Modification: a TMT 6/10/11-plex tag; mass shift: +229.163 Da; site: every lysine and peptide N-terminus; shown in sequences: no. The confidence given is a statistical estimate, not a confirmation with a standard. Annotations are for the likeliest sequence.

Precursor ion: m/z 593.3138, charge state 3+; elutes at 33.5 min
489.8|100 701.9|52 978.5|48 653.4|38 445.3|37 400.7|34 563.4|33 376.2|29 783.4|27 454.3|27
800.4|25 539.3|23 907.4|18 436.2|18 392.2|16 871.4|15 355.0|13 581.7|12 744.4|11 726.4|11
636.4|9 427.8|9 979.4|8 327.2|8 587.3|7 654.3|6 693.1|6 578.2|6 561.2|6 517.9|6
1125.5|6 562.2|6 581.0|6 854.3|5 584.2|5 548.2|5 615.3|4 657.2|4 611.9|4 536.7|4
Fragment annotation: y1 +K (376.2), y2 +M[Dioxidation] (539.3), y3 +N (653.4), y3²⁺ (327.2), y4 +F (800.4), y4²⁺ (400.7), y5 +A (871.4), y5²⁺ (436.2), y6²⁺ +Y (517.9), y7²⁺ +S (561.2), b4 (657.2), b5 +S (744.4), b6 +Y (907.4), b6²⁺ (454.3), b7 +A (978.5), b7²⁺ (489.8), b8 +F (1125.5), b8²⁺ (563.4), b10²⁺ +NM[Dioxidation] (701.9), y3-NH3 (636.4), y4-NH3 (783.4), b5-H2O (726.4), b6-H2O²⁺ (445.3), precursor-H2O³⁺ (587.3), y3 M+1 (654.3), b7 M+1 (979.4)
Top hit: NALESYAFNM[Dioxidation]K
Match confidence: 0.90
PTMs: dioxidation on M10
Chemical formula: C73[13C]8H126N16[15N]2O24S
Precursor mass error: +4.1 ppm
Matched intensity: 86%
Cleavages seen: 7 of 10
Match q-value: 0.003
Order not shown by the fragments: N1-E4

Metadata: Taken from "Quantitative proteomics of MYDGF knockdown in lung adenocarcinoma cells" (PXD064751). Sample species: Homo sapiens. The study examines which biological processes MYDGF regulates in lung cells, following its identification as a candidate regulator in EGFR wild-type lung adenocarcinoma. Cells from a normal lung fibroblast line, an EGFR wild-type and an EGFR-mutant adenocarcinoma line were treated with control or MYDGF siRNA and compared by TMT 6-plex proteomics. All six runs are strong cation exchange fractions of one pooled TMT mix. Peptides were produced with trypsin as the protease. Recorded with CID fragmentation (instrument: Orbitrap Fusion Lumos). Low-resolution MS/MS; allow 0.5 m/z on fragment masses.